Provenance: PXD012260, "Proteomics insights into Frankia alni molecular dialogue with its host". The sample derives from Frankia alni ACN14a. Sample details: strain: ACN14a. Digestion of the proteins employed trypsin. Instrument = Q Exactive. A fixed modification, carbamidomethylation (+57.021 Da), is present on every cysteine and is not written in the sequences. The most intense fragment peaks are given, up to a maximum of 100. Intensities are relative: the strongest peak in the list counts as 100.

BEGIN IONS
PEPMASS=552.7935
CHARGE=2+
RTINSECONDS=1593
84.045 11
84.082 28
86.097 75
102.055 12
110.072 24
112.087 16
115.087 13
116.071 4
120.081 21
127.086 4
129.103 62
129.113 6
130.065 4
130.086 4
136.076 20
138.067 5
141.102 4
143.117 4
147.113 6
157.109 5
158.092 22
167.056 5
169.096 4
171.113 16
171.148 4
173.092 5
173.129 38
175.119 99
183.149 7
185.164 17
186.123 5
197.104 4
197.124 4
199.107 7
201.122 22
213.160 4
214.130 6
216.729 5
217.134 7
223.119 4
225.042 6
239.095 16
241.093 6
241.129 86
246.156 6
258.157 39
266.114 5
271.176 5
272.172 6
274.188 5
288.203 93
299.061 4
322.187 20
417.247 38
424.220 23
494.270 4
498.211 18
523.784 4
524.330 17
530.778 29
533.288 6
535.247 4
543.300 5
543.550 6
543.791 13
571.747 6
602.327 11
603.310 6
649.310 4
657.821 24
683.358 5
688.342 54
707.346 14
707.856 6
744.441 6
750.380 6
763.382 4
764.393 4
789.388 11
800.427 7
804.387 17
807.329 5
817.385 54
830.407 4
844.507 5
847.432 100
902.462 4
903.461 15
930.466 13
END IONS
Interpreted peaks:
y1: 175.119
y2: 288.203
y3: 417.247
y5: 603.310
y6: 750.380
y7: 847.432
y7^2: 424.220
b2: 258.157
b6: 688.342
b7: 817.385
b8: 930.466
y1-H2O: 157.109
y1-NH3: 158.092
y2-NH3: 271.176
y7-NH3: 830.407
b2-NH3: 241.129
a7: 789.388
parent-H2O^2: 543.791
immonium E-H2O: 84.045
immonium L/I: 86.097
immonium E: 102.055
immonium R-NH3: 112.087
immonium F: 120.081
immonium R: 129.113
Sequences that fit:
  TRPFADELR (99%)
Calculated monoisotopic mass: 1103.5724 Da | Share of listed intensity explained: 56% | Bonds covered: 6 of 8 | From protein: Methyltransferase type 11 domain-containing protein (FRAAL0970, Q0RS29) | Species: Frankia alni | Residues whose order the peaks leave open: T1-R2, A5-D6